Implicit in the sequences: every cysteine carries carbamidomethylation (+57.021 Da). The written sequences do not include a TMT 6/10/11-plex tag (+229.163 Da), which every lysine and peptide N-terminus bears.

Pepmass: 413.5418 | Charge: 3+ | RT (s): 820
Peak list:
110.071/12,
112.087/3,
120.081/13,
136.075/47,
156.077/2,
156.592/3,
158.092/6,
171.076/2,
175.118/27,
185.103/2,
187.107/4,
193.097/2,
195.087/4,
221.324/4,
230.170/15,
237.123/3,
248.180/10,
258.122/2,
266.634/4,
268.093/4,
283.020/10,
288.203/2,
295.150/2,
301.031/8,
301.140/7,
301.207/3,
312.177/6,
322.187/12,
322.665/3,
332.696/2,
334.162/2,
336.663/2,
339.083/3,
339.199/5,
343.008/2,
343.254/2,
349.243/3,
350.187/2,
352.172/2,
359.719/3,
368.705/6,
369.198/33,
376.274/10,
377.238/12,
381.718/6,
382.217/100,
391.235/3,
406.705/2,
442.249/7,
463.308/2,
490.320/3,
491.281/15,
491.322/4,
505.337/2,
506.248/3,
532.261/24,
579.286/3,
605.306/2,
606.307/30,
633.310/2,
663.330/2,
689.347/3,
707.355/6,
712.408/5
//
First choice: FNDTYGHR [near certain, 99%]
Elemental formula: C52[13C]4H80N15[15N]O16 | Theoretical neutral mass: 1237.6043 Da | Mass error: -0.6 ppm | Intensity explained: 52% | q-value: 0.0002 | Precursor neutral mass: 1237.604 Da | Order not fixed by the main ion series: none
Fragment ions:
175.12 → y1
312.18 → y2
156.59 → y2²⁺
369.20 → y3
185.10 → y3²⁺
532.26 → y4
266.63 → y4²⁺
633.31 → y5
377.24 → b1
491.28 → b2
606.31 → b3
707.36 → b4
158.09 → y1-NH3
295.15 → y2-NH3
352.17 → y3-NH3
258.12 → y4-NH3²⁺
689.35 → b4-H2O
349.24 → a1
195.09 → int GH
110.07 → immonium H
112.09 → immonium R-NH3
120.08 → immonium F
136.08 → immonium Y
230.17 → intact tag

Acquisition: Sample source (organism): Oceanidesulfovibrio marinus. Experimental condition: run type: fraction series; strain: CS1; material: cells. Enzyme: trypsin. Setup: Q Exactive Plus, HCD.